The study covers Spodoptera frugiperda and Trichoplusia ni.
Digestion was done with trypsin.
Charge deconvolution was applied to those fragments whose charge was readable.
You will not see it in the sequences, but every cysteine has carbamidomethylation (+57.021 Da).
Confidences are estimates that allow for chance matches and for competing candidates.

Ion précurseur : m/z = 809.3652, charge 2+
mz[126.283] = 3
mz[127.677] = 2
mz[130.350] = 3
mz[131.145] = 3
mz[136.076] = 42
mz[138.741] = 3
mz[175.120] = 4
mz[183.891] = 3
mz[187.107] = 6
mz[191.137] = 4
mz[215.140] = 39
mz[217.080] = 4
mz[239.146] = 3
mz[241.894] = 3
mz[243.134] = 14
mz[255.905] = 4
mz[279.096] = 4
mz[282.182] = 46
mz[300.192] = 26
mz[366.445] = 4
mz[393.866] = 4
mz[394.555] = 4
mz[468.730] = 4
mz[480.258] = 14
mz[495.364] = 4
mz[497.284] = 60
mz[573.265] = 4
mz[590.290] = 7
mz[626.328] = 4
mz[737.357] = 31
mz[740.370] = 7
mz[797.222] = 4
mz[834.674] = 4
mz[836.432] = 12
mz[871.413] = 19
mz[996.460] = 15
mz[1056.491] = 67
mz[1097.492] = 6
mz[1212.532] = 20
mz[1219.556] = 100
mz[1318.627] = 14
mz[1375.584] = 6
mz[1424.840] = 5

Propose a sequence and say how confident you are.
ELYDTCVFNNNTK [99%]

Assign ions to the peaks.
590.290 = y5, 737.357 = y6, 836.432 = y7, 996.460 = y8, 1097.492 = y9, 1212.532 = y10, 1375.584 = y11, 243.134 = b2, 573.265 = y5-NH3, 215.140 = a2, 136.076 = immonium Y

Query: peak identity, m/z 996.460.
m/z 996.460, ion y8, the last 8 residues (CVFNNNTK), charge 1+.

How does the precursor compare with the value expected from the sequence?
Compared with the calculated m/z (809.3643), the error amounts to +1.1 ppm.